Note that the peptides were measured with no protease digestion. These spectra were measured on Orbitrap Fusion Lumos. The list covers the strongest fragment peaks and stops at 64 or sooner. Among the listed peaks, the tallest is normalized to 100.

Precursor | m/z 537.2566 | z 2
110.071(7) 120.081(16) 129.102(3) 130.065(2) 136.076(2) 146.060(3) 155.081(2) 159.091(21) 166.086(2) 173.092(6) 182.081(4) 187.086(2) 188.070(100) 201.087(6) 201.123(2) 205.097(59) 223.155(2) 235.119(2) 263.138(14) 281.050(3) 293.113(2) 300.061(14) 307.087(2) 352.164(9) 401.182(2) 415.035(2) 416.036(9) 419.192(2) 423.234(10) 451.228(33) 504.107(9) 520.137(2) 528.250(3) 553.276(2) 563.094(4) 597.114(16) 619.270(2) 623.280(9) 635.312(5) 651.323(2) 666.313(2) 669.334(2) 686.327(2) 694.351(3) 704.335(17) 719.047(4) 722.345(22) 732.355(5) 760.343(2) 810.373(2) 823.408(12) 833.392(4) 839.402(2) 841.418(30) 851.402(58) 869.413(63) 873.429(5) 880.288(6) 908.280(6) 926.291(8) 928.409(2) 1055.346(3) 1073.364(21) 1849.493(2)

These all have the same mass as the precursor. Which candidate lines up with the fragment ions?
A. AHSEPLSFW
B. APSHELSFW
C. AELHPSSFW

C

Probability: 99%
Fragment matches: y1 at 205.097, y2 at 352.164, y5 at 623.280, y6 at 760.343, y7 at 873.429, b2 at 201.087, b4 at 451.228, b6 at 635.312, b7 at 722.345, b8 at 869.413, y1-18 at 187.086, b7-18 at 704.335, b8-18 at 851.402, a2 at 173.092, a4 at 423.234, a7 at 694.351, a8 at 841.418, prec-18^2 at 528.250, internal HP at 235.119, internal PSSF at 419.192, H immonium at 110.071, F immonium at 120.081, W immonium at 159.091